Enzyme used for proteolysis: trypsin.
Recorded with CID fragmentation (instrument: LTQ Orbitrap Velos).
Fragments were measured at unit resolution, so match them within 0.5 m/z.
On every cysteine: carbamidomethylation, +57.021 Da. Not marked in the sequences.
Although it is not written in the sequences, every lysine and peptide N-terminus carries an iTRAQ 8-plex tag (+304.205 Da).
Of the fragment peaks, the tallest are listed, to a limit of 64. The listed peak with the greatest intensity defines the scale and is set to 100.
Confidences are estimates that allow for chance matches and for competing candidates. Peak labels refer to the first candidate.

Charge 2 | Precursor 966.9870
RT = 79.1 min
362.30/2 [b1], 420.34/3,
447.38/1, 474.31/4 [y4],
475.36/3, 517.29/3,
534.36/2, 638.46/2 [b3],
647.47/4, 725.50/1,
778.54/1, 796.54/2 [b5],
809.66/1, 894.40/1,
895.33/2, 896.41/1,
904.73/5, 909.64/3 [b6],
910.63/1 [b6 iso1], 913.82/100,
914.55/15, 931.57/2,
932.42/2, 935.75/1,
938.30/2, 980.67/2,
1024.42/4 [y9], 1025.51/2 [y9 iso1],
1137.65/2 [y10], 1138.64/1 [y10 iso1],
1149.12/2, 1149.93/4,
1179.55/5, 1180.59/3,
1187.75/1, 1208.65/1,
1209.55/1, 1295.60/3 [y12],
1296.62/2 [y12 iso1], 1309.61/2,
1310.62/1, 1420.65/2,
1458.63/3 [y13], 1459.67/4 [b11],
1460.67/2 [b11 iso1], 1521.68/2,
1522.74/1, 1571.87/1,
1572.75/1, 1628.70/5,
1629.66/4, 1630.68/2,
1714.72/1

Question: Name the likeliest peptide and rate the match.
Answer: GLYSALAGFCDIGER
Assignment confidence: secure, 99%